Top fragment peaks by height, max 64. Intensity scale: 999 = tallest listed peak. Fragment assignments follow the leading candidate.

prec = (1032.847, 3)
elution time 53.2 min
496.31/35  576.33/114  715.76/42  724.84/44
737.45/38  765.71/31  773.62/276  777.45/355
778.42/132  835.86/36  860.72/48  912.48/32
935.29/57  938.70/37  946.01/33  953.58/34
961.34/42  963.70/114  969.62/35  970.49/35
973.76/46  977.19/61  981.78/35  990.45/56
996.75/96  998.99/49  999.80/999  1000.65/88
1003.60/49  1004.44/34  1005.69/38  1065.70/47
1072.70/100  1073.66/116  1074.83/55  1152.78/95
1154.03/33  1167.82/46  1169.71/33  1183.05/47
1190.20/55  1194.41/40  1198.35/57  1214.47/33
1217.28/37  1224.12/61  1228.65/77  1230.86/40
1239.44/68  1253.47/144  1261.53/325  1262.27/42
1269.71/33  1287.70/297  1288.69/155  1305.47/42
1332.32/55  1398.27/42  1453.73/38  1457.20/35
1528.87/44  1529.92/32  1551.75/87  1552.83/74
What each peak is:
1261.53	b23(2+)
1287.70	b24-18(2+)
773.62	b14(2+)
1253.47	y23-18(2+) or y23-17(2+)
576.33	y6
963.70	b17(2+)
1072.70	y11
1551.75	y15
1228.65	y13
1552.83	y15 isotope
1198.35	y22(2+)
1332.32	b25(2+)
1262.27	y23(2+)
1169.71	b11-18
Peptide: TSAGTRQPQFISRDWHGVPGQVDAAMAGR
Confidence in the match: 0.90
PTMs: none
Formula: C132H206N44O41S
Monoisotopic mass: 3095.5108 Da
Matched intensity: 32%
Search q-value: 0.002
Protein match: Vitronectin (VTN, P04004)
Protein positions: 325-353
Measured neutral mass: 3095.519 Da

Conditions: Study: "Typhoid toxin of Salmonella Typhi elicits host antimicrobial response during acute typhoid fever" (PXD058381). Taxon: Homo sapiens. Plasma proteomics of human participants challenged with wild-type toxigenic or toxin-negative Salmonella Typhi, compared with uninfected baseline samples. The study asks which host proteins are released in response to typhoid toxin during bacteraemia. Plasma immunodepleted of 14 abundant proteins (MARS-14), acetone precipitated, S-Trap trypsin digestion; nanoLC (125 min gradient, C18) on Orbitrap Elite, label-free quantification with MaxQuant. Sample conditions: material: blood plasma, immunodepleted of 14 abundant proteins. The peptides result from digestion with trypsin. For these measurements the instrument was LTQ Orbitrap Elite and fragmentation was done by CID. Fragments were measured at unit resolution, so match them within 0.5 m/z.